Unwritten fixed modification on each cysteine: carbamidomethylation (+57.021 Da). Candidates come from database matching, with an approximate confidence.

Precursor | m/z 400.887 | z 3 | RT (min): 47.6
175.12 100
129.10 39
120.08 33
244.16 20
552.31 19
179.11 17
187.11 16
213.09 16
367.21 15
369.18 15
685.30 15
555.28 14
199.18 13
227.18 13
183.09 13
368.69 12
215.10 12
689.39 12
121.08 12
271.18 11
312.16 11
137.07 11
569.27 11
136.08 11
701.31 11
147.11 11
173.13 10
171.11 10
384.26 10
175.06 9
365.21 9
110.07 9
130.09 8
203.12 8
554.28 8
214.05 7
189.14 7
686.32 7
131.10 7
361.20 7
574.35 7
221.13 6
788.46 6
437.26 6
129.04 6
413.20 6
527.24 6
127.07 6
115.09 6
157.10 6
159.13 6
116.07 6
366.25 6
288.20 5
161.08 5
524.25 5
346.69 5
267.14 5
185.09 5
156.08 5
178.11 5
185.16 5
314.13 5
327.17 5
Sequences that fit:
1. TPDVVDTTKPK	fairly confident
Elemental formula: C52H89N13O19
Calculated monoisotopic mass: 1199.6398 Da
Cleavages seen: 7 of 10
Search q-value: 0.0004
From protein: leucine--tRNA ligase (LOC112284960, A0A2K1KBL9)
Residues: 151-161
Precursor neutral mass: 1199.639 Da
Fragment assignments: 129.10: y1-H2O, 130.09: y1-NH3, 147.11: y1, 171.11: a2, 244.16: y2, 314.13: b3, 367.21: y10^3, 413.20: b4, 574.35: y5, 689.39: y6, 788.46: y7

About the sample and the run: Biological source: Physcomitrium patens. Recorded for this sample: material: protonema; treatment: high light; time: 1 h; mixed genotypes: wild type background (plastid roGFP2 sensor line) and gr1 knockout. Proteolysis was carried out with trypsin. Acquisition: HCD on Q Exactive.